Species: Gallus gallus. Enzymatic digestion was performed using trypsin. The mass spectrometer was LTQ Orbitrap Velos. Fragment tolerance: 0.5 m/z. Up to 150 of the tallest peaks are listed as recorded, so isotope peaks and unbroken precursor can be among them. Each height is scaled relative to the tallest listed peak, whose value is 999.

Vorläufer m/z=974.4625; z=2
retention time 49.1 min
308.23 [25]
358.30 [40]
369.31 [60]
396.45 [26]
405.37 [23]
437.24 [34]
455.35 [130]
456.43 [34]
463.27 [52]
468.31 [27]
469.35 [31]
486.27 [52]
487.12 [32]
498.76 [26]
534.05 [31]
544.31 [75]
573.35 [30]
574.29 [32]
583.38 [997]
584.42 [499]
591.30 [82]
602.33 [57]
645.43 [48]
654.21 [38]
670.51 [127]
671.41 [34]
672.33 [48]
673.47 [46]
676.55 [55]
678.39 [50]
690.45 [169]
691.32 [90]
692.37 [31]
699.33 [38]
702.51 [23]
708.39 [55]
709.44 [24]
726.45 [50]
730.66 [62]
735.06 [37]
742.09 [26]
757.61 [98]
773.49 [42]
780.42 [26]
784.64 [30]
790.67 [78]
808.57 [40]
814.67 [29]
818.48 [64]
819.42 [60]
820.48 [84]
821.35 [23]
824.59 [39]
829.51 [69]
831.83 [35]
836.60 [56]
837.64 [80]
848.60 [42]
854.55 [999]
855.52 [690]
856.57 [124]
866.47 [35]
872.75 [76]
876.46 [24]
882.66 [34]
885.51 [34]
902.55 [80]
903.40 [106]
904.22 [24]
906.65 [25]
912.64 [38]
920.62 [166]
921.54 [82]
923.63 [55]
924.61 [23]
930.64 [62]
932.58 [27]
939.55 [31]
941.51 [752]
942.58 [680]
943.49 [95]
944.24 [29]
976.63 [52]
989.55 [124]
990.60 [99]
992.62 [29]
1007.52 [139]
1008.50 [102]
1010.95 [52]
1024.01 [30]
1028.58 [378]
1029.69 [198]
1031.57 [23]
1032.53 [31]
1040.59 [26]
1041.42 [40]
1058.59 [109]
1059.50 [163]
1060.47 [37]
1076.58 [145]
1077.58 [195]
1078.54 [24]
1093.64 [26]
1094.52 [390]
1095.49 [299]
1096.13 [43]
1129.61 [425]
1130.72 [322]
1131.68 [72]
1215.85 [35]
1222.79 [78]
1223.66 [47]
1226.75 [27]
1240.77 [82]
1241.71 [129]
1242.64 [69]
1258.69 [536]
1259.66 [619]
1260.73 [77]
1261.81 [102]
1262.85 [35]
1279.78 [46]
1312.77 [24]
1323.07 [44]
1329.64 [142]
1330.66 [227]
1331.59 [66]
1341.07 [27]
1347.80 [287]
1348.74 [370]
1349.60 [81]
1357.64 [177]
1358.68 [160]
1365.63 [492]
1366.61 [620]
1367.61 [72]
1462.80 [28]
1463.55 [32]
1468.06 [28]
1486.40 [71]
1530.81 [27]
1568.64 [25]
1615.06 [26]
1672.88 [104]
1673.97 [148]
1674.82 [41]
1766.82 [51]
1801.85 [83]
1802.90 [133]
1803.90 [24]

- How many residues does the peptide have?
  Residues: 18.

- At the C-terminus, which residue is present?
  Residue: lysine (K).

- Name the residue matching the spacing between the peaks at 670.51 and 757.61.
  Gap 87.10: serine (S), residue mass 87.03.

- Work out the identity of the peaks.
  463.27 -> b4 | 468.31 -> y4-H2O | 469.35 -> y4-NH3 | 486.27 -> y4 | 573.35 -> b5-H2O | 574.29 -> b5-NH3 | 583.38 -> y5 | 584.42 -> y5 13C | 591.30 -> b5 | 670.51 -> y6 | 671.41 -> y6 13C | 672.33 -> b6-H2O | 690.45 -> b6 | 691.32 -> b6 13C | 757.61 -> y7 | 819.42 -> b7 | 836.60 -> y8-H2O | 854.55 -> y8 | 855.52 -> y8 13C | 902.55 -> b8-H2O | 903.40 -> b8-NH3 | 904.22 -> b8-NH3 13C | 920.62 -> b8 | 921.54 -> b8 13C | 923.63 -> y9-H2O | 941.51 -> y9 | 989.55 -> b9-H2O | 990.60 -> b9-H2O 13C | 1007.52 -> b9 | 1008.50 -> b9 13C | 1028.58 -> y10 | 1029.69 -> y10 13C | 1076.58 -> b10-H2O | 1077.58 -> b10-NH3 | 1078.54 -> b10-NH3 13C | 1094.52 -> b10 | 1095.49 -> b10 13C | 1129.61 -> y11 | 1130.72 -> y11 13C | 1241.71 -> y12-NH3 | 1242.64 -> y12-NH3 13C | 1258.69 -> y12 | 1357.64 -> y13 | 1358.68 -> y13 13C | 1365.63 -> b13 | 1462.80 -> b14 | 1672.88 -> b16 | 1801.85 -> b17

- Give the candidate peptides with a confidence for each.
  GFEEQVETSSPSSPPIEK, probability 0.99

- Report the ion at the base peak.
  m/z 854.55 represents y8, namely the last 8 residues (PSSPPIEK), charge 1+.

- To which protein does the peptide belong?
  Solute carrier family 2, facilitated glucose transporter member 3 (SLC2A3, P28568), residues 463 to 480 (not unique: other genes encoding it, 1).

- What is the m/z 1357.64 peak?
  m/z 1357.64 is identified as y13, representing the last 13 residues (VETSSPSSPPIEK), charge 1+.

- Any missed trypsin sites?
  No missed cleavages.